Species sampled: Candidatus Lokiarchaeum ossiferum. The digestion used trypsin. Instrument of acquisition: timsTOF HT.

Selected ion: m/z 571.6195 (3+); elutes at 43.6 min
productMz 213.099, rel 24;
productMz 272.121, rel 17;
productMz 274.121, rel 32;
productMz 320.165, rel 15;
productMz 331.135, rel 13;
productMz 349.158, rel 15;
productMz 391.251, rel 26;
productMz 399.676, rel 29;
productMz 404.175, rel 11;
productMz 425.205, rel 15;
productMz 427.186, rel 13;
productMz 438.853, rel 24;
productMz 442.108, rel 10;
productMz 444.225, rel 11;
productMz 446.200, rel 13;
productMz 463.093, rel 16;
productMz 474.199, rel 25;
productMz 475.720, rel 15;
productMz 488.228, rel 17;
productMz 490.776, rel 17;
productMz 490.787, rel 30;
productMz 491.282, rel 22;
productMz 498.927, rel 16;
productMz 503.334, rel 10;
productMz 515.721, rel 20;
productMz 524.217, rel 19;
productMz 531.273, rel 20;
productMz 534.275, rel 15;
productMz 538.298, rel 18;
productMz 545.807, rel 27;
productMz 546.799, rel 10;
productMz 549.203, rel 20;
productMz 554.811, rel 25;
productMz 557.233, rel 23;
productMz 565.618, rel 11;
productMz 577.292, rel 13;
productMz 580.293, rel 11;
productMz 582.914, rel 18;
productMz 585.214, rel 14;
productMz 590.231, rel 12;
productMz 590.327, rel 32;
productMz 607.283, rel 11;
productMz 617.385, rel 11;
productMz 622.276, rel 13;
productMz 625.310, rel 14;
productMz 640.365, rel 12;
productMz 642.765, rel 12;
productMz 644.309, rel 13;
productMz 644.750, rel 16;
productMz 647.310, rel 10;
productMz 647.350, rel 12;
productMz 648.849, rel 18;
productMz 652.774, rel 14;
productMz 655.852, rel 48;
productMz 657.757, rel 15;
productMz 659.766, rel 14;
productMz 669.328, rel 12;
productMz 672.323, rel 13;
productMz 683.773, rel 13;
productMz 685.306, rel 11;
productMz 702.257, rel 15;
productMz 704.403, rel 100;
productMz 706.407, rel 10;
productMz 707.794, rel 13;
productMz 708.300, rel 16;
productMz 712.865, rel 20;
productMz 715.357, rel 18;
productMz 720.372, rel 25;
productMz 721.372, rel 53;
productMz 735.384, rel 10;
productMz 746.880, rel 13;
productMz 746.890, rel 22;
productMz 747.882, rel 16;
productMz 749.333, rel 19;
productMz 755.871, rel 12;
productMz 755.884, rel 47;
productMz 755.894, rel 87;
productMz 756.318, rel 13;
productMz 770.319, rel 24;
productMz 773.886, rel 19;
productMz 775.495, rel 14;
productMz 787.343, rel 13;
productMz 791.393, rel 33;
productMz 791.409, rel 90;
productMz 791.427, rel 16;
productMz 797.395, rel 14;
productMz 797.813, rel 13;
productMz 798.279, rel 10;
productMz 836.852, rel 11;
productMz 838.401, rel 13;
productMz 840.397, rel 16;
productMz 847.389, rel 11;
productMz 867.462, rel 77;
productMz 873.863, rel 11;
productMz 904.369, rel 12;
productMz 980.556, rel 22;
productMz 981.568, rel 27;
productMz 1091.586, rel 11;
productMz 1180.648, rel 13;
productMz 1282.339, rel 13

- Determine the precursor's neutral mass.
  By the relation M = (m/z − 1.00728) × 3, M is 1711.837 Da.

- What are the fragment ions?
  m/z 274.121: b3
m/z 444.225: int(MAQL)
m/z 490.776: y8²⁺
m/z 503.334: y4
m/z 545.807: y9-H2O²⁺
m/z 554.811: y9²⁺
m/z 565.618: p-H2O³⁺
m/z 590.327: y10²⁺
m/z 655.852: y11²⁺
m/z 704.403: y6
m/z 720.372: y12²⁺
m/z 746.880: y13-H2O²⁺
m/z 755.884: y13²⁺
m/z 791.409: y14²⁺
m/z 867.462: y7
m/z 980.556: y8
m/z 1091.586: y9-NH3

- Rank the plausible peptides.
  MAAEMAQLYSNISKR
Confidence in the match: 0.99

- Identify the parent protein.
  Aminopeptidase (NEF87_003171, A0ABY6HTP2), residues 813 to 827.

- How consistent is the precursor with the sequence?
  Calculation gives m/z 571.6201, hence an error of -1.1 ppm.

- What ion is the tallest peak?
  m/z 704.403 corresponds to y6, i.e. the last 6 residues (SNISKR), charge 1+.

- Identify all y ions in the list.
  y4, y6, y7, y8, y9, y10, y11, y12, y13 and y14.